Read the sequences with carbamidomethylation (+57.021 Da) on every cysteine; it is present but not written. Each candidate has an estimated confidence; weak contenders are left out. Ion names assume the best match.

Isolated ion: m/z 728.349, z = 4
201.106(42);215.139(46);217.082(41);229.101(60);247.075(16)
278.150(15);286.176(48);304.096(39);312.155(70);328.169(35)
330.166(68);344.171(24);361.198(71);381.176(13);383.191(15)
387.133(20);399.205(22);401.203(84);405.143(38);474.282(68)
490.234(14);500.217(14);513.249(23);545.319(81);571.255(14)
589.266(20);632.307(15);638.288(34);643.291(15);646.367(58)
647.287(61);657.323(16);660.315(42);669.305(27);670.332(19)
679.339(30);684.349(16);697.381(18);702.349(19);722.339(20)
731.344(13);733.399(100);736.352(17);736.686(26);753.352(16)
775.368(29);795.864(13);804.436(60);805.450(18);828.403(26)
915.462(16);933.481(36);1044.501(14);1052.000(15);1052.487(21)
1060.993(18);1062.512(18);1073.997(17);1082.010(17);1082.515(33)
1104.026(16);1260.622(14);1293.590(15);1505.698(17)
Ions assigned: none made
Putative IDs: no reliable match
Precursor neutral mass: 2909.367 Da

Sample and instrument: Origin (species): Caulobacter vibrioides. The sample: strain: NA1000 derivative; material: cells; extract: anti-FLAG co-immunoprecipitation after formaldehyde crosslinking. Cleaved with trypsin. Data were collected with HCD fragmentation on Q Exactive Plus.